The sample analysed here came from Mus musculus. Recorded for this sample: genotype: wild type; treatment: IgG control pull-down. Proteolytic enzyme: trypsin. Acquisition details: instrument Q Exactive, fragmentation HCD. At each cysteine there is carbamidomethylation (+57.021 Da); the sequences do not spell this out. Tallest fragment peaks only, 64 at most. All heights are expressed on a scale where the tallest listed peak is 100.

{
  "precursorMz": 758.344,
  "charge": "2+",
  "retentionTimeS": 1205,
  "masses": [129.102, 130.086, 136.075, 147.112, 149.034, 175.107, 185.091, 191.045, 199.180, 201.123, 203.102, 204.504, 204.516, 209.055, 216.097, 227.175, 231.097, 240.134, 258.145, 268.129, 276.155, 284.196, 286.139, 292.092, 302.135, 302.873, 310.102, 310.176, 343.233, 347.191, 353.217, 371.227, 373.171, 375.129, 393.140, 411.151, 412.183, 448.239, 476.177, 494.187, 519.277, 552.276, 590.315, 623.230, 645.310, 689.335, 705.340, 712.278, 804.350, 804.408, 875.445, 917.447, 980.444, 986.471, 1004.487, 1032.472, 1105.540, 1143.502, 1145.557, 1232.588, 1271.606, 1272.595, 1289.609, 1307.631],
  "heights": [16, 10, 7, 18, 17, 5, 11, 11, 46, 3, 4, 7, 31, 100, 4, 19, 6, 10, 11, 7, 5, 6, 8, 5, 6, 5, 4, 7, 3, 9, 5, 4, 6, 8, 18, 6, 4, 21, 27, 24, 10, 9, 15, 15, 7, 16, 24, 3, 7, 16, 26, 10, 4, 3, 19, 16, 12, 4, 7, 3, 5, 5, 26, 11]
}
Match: GETTTEAVDAATAEK plus a sodium ion in place of a proton (+21.982 Da), site not determined
Certainty: 90%
Protein: Immunoglobulin G-binding protein G (spg, P06654)
Position in protein: 240-254
Species: Streptococcus sp.
Observed mass: 1514.673 Da
What each peak is:
- 129.102: y_1-H2O
- 130.086: y_1-NH3
- 147.112: y_1
- 175.107: internal TT-CO
- 185.091: internal TT-H2O
- 191.045: b_2-H2O
- 203.102: internal TT
- 209.055: b_2
- 231.097: internal TE
- 258.145: y_2-H2O
- 276.155: y_2
- 286.139: internal AVD
- 292.092: b_3-H2O
- 302.135: internal TEA
- 310.102: b_3
- 347.191: y_3
- 373.171: internal ATAE
- 393.140: b_4-H2O
- 411.151: b_4
- 448.239: y_4
- 494.187: b_5-H2O
- 519.277: y_5
- 590.315: y_6
- 623.230: b_6-H2O
- 645.310: y_13-H2O^2
- 705.340: y_7
- 712.278: b_7
- 804.408: y_8
- 875.445: y_9
- 986.471: y_10-H2O
- 1004.487: y_10
- 1105.540: y_11
- 1289.609: y_13-H2O
- 1307.631: y_13